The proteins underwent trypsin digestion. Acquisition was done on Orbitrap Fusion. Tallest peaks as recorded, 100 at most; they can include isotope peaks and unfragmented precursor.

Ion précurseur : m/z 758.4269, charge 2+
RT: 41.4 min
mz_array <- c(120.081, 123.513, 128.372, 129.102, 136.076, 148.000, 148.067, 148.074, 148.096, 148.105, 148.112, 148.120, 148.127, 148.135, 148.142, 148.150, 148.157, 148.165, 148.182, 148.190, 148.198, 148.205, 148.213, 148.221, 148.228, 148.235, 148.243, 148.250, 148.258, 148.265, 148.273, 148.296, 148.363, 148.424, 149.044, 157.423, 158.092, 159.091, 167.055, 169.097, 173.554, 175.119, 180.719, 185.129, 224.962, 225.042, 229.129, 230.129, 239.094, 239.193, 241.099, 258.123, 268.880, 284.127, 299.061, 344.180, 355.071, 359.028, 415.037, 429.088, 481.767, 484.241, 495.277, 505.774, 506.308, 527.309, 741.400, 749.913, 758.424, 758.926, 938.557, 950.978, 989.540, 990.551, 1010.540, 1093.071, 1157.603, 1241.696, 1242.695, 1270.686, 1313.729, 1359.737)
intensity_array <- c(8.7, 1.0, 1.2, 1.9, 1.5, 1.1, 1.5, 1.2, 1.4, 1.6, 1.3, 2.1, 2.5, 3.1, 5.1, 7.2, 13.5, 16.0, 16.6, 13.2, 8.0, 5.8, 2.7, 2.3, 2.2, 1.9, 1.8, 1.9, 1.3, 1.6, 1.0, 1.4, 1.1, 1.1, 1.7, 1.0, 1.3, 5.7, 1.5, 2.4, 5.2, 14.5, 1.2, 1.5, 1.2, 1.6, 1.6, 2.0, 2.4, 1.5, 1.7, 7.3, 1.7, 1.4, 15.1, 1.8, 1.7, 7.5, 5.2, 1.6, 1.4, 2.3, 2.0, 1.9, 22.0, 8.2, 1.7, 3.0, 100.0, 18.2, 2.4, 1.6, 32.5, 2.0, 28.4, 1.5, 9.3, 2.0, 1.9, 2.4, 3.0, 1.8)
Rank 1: WALRPALSDFLAR
How sure: 95%
Not ruled out: none close
Monoisotopic mass: 1514.8358 Da; Error: +2.3 ppm; Matched intensity: 59%; Measured neutral mass: 1514.839 Da
Assignments: 758.424 precursor^2, 989.540 y9, 1010.540 b9, 506.308 y4, 758.926 precursor^2 13C, 175.119 y1, 1157.603 b10, 120.081 imm F, 527.309 b4, 258.123 b2, 159.091 imm W, 749.913 precursor-NH3^2, 169.097 internal-PA, 1270.686 b11, 484.241 internal-PALSD, 230.129 a2, 1241.696 y11-NH3, 990.551 y9 13C, 495.277 y9^2, 1242.695 a11, 505.774 b9^2, 229.129 y2-NH3, 185.129 internal-AL, 158.092 y1-NH3